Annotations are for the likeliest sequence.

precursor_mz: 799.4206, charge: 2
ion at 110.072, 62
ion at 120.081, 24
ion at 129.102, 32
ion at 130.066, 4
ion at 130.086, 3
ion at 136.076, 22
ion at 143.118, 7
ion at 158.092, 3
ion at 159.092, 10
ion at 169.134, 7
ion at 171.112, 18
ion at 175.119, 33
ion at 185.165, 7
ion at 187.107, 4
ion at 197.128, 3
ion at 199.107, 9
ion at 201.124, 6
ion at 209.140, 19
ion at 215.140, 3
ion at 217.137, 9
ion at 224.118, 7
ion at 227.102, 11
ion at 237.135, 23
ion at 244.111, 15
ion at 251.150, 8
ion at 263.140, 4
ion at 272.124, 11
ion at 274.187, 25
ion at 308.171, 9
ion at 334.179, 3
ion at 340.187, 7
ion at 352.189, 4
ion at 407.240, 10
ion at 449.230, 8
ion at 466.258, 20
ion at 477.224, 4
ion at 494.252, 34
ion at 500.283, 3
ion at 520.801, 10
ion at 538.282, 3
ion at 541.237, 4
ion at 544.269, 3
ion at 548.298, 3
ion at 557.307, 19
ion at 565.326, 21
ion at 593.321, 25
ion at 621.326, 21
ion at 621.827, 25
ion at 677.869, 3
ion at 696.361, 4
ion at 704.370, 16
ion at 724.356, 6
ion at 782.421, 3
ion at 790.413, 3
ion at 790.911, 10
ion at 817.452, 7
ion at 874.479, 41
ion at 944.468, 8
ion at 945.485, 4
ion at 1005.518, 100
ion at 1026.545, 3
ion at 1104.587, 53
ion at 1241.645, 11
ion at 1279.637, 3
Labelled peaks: 175.12 is y1, 274.19 is y2, 500.28 is y4, 557.31 is y5, 704.37 is y6, 817.45 is y7, 874.48 is y8, 1005.52 is y9, 1104.59 is y10, 1241.65 is y11, 621.33 is y11++, 677.87 is y12++, 244.11 is b2, 494.25 is b4, 593.32 is b5, 724.36 is b6, 158.09 is y1-NH3, 466.26 is a4, 565.33 is a5, 696.36 is a6, 790.41 is prec-H2O++, 790.91 is prec-NH3++, 143.12 is internal GL-CO, 171.11 is internal GL, 199.11 is internal PE-CO, 209.14 is internal HV-CO, 227.10 is internal PE, 237.14 is internal HV, 251.15 is internal LH, 308.17 is internal GLH, 407.24 is internal GLHV, 110.07 is immonium H, 120.08 is immonium F, 159.09 is immonium W, 621.83 is y11++ 13C
Top candidate: WGLHVMGLFGPEVR
ID confidence: 0.99
Modified residues: none; Chemical formula: C75H112N20O17S; Monoisotopic mass: 1596.8235 Da; Mass error: +2.0 ppm; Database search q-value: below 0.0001; Precursor neutral mass: 1596.827 Da; Order not shown by the fragments: W1-G2, P11-E12

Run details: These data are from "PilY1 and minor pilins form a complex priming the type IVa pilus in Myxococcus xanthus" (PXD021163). Species: Myxococcus xanthus DK 1622. Recorded for this sample: strain: DK1622 derivative. Protein digestion was performed with trypsin. Spectra were acquired on Q Exactive.